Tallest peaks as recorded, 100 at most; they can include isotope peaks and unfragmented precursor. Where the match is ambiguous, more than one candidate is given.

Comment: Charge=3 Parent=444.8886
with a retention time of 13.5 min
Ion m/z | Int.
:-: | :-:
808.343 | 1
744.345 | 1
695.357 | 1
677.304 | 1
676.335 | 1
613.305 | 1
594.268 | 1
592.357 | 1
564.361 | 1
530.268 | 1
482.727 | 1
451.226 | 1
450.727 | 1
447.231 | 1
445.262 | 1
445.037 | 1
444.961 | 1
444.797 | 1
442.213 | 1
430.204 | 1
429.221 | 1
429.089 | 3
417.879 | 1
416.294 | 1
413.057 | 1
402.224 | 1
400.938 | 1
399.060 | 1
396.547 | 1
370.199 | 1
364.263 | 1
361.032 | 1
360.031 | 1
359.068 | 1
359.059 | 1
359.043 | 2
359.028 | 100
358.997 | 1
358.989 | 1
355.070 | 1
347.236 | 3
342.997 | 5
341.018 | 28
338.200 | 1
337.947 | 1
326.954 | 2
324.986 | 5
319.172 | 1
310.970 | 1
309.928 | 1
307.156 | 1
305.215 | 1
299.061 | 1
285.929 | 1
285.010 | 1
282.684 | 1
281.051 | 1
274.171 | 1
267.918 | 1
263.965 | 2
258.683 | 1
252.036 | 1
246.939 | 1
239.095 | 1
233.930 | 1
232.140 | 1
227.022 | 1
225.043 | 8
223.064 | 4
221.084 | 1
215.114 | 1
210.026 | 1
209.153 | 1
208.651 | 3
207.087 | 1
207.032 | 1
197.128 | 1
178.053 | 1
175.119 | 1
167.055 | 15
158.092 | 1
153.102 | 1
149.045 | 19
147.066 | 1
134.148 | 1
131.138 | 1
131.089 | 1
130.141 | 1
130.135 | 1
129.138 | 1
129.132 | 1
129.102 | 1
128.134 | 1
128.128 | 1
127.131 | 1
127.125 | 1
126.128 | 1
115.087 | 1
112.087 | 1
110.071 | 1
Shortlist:
1. (+304.21)-RMM(+15.99)M(+15.99)QSGR - long shot, 35%
2. (+304.21)-RM(+15.99)MM(+15.99)QSGR - long shot, 30%
3. (+304.21)-RM(+15.99)M(+15.99)MQSGR - long shot, 25%
Neutral mass: 1331.644 Da
Peak assignments, taking the likeliest candidate:
530.268: y5-CH4SO
127.131: tag reporter
447.231: y4
319.172: y3
128.128: tag reporter
127.125: tag reporter
305.215: intact tag
677.304: y6-CH4SO
134.148: tag reporter
594.268: y5
430.204: y4-NH3
175.119: y1
592.357: b2
129.132: tag reporter
128.134: tag reporter
126.128: tag reporter
808.343: y7-CH4SO
158.092: y1-NH3
131.138: tag reporter
129.138: tag reporter
370.199: b3^2
232.140: y2
112.087: immonium R-NH3
130.135: tag reporter
564.361: a2
429.221: y4-H2O
130.141: tag reporter
215.114: y2-NH3

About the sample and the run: Species listed for the study: Acyrthosiphon pisum and Mus musculus. enzyme=trypsin. MS/MS fragmentation: HCD.